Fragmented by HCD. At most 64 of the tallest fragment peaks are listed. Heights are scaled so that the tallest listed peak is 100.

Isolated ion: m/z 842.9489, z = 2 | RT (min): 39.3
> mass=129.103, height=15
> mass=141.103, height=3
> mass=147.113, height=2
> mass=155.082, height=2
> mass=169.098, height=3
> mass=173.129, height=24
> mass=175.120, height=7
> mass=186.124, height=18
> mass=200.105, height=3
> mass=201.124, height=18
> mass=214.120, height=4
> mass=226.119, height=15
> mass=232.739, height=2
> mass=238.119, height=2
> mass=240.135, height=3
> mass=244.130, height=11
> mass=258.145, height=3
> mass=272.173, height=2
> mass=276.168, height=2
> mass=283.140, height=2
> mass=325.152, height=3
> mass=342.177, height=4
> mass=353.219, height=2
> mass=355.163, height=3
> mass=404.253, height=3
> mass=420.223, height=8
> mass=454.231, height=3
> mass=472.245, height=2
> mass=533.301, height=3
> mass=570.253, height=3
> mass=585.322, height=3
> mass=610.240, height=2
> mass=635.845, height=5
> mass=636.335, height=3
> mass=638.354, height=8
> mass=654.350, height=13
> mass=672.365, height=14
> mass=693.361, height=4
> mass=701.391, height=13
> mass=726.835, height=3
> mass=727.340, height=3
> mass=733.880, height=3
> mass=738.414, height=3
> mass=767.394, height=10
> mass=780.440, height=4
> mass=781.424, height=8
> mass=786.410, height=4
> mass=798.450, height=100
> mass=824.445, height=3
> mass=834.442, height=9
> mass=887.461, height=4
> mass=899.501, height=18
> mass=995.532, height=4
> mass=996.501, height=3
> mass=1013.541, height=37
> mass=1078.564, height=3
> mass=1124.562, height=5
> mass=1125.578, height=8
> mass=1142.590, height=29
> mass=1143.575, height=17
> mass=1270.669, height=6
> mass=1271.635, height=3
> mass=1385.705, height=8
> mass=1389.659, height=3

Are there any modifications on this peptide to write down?
None.

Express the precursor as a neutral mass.
First m/z − 1.00728, then × 2: 1683.883 Da.

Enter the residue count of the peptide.
It has 16 residues.

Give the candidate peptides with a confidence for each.
SLVDKENTPPALSGTR
Estimated probability: 99%

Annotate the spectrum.
175.12 (y(1)), 276.17 (y(2)), 420.22 (y(4)), 533.30 (y(5)), 701.39 (y(7)), 798.45 (y(8)), 899.50 (y(9)), 1013.54 (y(10)), 1142.59 (y(11)), 1270.67 (y(12)), 635.85 (y(12)²⁺), 1385.71 (y(13)), 693.36 (y(13)²⁺), 201.12 (b(2)), 672.37 (b(6)), 786.41 (b(7)), 887.46 (b(8)), 780.44 (y(8)-H2O), 781.42 (y(8)-NH3), 995.53 (y(10)-H2O), 996.50 (y(10)-NH3), 1124.56 (y(11)-H2O), 733.88 (y(14)-H2O²⁺), 654.35 (b(6)-H2O), 173.13 (a(2)), 834.44 (prec-NH3²⁺), 141.10 (int. PA-CO), 169.10 (int. PA), 240.14 (int. KE-H2O), 244.13 (int. DK), 258.15 (int. KE), 472.25 (int. VDKE)

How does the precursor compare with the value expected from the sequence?
Using the theoretical m/z of 842.9469, one obtains an error of +2.4 ppm.